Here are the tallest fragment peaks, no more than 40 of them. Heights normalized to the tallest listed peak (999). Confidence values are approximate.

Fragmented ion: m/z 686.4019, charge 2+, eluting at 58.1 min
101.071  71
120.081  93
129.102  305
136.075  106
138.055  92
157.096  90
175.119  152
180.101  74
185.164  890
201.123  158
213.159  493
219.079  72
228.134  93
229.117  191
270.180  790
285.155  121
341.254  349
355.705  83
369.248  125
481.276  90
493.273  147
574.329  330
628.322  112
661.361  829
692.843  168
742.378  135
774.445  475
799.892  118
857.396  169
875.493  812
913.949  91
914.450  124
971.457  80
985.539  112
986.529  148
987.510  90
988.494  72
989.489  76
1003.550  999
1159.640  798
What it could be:
  VIGVQTLSGTGALR (confidence 99%)
Modified residues: none
Formula: C59H106N18O19
Precursor error: +0.8 ppm
Backbone bonds with an ion: 8 of 13
Protein: Aspartate aminotransferase (100120655, A0A7M7HB28)
Location: 99-112
Precursor neutral mass: 1370.789 Da
Residues whose order the peaks leave open: V1-I2, G9-L13
Fragment ions: immonium Q 101.071 | GV-CO internal 129.102 | GV internal 157.096 | y1 175.119 | a2 185.164 | LS internal 201.123 | b2 213.159 | VQ internal 228.134 | b3 270.180 | GVQ internal 285.155 | a4 341.254 | b4 369.248 | y10-H2O^2+ 493.273 | y6 574.329 | y7 661.361 | y8 774.445 | y9 875.493 | y10-H2O 985.539 | y10-NH3 986.529 | y10 1003.550 | y12 1159.640

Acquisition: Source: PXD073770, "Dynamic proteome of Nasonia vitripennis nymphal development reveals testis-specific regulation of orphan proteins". The sample originates from Nasonia vitripennis. Protein digestion was performed with trypsin. MS used: Q Exactive HF.